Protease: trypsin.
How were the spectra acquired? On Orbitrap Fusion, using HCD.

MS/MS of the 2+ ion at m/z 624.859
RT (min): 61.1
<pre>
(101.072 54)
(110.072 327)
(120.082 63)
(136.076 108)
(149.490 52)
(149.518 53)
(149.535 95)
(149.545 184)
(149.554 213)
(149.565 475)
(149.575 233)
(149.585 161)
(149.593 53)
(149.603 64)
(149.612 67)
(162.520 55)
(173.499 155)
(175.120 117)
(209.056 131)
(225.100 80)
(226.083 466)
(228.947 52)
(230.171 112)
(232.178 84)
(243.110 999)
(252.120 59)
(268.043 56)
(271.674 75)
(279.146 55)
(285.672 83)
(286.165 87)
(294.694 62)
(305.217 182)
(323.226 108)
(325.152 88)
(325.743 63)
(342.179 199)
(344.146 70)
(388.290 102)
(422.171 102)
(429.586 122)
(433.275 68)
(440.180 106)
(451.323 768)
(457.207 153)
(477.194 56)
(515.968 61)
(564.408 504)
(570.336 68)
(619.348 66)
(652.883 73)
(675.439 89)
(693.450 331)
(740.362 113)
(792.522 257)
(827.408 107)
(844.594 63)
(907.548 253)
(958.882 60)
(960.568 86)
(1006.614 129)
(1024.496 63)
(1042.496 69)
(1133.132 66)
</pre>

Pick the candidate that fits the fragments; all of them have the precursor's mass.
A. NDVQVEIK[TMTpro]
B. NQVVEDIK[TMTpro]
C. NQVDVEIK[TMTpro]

C

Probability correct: 99%
Matched peaks:
101.072: immonium Q
225.100: b_2-H2O
226.083: b_2-NH3
243.110: b_2
305.217: whole tag
325.152: b_3-NH3
342.179: b_3
344.146: DVE internal
440.180: b_4-NH3
451.323: y_1
457.207: b_4
564.408: y_2
675.439: y_3-H2O
693.450: y_3
792.522: y_4
907.548: y_5
1006.614: y_6